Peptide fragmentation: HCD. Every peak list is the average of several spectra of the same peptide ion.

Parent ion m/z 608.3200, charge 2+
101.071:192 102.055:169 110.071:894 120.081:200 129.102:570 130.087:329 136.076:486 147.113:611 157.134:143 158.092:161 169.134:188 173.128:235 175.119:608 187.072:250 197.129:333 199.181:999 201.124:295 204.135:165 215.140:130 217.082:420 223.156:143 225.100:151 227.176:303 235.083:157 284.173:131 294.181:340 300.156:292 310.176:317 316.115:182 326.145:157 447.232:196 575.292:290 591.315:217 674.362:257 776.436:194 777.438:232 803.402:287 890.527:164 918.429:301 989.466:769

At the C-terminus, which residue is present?
Arginine, R.

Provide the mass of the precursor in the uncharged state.
Neutral mass = 2 × (m/z − 1.00728) = 1214.625 Da.

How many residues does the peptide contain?
Number of residues: 12.

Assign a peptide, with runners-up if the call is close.
LIADEVQSGAGR
Reliability: 99%

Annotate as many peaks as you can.
101.071 [imm Q], 102.055 [imm E], 158.092 [y1-NH3], 175.119 [y1], 199.181 [a2], 227.176 [b2], 300.156 [internal IAD], 316.115 [internal ADE], 447.232 [y5], 575.292 [y6], 674.362 [y7], 803.402 [y8], 918.429 [y9], 989.466 [y10]

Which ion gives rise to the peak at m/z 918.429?
The ion observed at m/z 918.429 is y9. It represents the last 9 residues (DEVQSGAGR), charge 1+.